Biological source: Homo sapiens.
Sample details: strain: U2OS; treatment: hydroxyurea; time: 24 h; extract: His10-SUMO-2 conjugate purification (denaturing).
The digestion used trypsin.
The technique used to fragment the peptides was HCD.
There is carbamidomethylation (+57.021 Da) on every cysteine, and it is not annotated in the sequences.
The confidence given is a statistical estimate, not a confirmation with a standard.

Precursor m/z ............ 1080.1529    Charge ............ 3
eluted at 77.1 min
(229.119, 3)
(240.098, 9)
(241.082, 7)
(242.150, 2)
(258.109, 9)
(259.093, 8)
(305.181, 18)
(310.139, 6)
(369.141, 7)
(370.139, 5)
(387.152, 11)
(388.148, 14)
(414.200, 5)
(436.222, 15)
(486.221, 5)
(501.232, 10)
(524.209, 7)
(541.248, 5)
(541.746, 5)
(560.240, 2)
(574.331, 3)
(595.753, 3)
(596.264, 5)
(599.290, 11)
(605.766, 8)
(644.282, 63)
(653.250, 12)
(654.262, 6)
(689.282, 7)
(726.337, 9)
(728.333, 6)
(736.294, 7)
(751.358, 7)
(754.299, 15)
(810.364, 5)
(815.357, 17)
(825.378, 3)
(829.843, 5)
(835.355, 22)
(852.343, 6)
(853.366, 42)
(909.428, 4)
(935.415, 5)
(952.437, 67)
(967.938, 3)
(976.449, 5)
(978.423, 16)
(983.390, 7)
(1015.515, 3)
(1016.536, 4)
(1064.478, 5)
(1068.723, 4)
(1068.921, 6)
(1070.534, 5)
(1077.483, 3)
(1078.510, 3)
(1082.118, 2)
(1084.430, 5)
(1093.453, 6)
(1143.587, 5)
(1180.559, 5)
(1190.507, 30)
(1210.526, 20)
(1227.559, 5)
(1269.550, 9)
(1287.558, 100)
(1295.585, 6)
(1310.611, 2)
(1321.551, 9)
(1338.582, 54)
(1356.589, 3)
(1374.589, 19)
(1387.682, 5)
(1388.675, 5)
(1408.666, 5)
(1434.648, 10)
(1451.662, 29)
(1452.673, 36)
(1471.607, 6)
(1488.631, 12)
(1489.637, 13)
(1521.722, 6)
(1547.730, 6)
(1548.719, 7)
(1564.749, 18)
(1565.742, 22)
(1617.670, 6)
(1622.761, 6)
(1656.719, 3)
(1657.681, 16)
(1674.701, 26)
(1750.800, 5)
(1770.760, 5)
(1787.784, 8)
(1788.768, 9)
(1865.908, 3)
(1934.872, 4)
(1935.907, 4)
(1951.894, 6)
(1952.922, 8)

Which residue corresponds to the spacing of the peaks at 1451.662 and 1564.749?
Gap of 113.087 observed, consistent with residue mass 113.084 for leucine or isoleucine (L/I).

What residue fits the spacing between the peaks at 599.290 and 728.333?
The distance between the peaks is 129.043, which fits the residue mass of glutamate (E), 129.043.

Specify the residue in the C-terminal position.
Residue: lysine (K).

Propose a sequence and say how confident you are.
[Carbamyl]-DIDHETVVEEQIIGENSPPDYSEYMTGK (confidence 99%)

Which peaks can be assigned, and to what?
1287.56	y11
952.44	b8
644.28	y11++
1338.58	b11
853.37	b7
1452.67	b12 13C
1190.51	y10
1451.66	b12
1674.70	y15
835.36	b7-H2O
1565.74	b13 13C
1210.53	b10
1374.59	y12
1564.75	b13
305.18	y3
815.36	y7
1657.68	y15-NH3
978.42	y8
436.22	y4
754.30	b6
388.15	int. GENS
1489.64	y13 13C
653.25	b5
1488.63	y13
599.29	y5
387.15	b3
1434.65	b12-NH3
1269.55	y11-H2O
726.34	b12++
240.10	int. EQ-H2O
258.11	int. EQ
1321.55	b11-NH3
605.77	b10++
1787.78	y16
259.09	int. EE
736.29	b6-H2O
524.21	b4
369.14	b3-H2O
689.28	int. PPDYSE
241.08	int. EE-H2O
728.33	y6
1951.89	b17
1547.73	b13-NH3
1093.45	y9
1471.61	y13-NH3
310.14	int. PPD
1617.67	y14
486.22	int. VEEQ
414.20	int. IGEN
1750.80	b15
976.45	b17++
1770.76	y16-NH3
541.75	b9++ 13C
541.25	b9++
1934.87	b17-NH3
967.94	b17-NH3++
595.75	y10++
229.12	int. ID
825.38	a7
1356.59	y12-H2O
242.15	int. QI

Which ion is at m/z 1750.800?
The identity of the m/z 1750.800 peak is b15: the first 15 residues (DIDHETVVEEQIIGE), charge 1+.

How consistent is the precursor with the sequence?
Against the calculated m/z of 1080.1505, the error is +2.2 ppm.

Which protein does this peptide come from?
Transcriptional repressor protein YY1 (YY1, P25490), residues 231 to 258.

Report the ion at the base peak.
m/z 1287.558: y11, the last 11 residues (PPDYSEYMTGK), charge 1+.